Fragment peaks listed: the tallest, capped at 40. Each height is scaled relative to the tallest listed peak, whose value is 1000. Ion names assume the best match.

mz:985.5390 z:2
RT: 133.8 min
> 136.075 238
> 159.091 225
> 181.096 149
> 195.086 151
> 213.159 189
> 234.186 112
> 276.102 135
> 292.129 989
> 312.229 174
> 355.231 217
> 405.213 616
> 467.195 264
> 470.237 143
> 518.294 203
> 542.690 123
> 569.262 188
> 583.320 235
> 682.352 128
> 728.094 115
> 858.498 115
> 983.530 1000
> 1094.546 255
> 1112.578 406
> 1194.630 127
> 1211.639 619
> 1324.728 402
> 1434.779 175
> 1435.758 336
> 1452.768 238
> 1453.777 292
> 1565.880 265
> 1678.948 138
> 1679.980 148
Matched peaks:
470.237  y4
583.320  y5 +I
983.530  y9
1112.578  y10 +E
1211.639  y11 +V
1324.728  y12 +L
1452.768  y13 +Q
1565.880  y14 +L
1678.948  y15 +L
292.129  b2 +YQ
405.213  b3 +L
518.294  b4 +L
858.498  b7 +QLV
1094.546  y10-H2O
1194.630  y11-NH3
1434.779  y13-H2O
1435.758  y13-NH3
213.159  int LV
355.231  int QLL
136.075  immonium Y
1453.777  y13 13C
Proposed sequence: YQLLQLVEPFGVISNHL [0.99]
Modifications: none
Chemical formula: C93H144N22O25
Calculated mass: 1969.0673 Da
Mass error: -2.0 ppm
Explained intensity: 79%
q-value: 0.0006
Source protein: Matrin-3 (MATR3, P43243)
Measured neutral mass: 1969.063 Da
Order taken from the database: Y1-Q2, P9-V12, S14-L17

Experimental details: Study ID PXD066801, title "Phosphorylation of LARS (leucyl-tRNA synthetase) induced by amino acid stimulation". This one is from Homo sapiens. The sample: strain: HEK293T; material: cells; genotype: overexpression of FLAG-tagged LARS; extract: anti-FLAG affinity purification, in-gel digest of LARS band. Cleavage enzyme: trypsin. Spectra from Orbitrap Eclipse.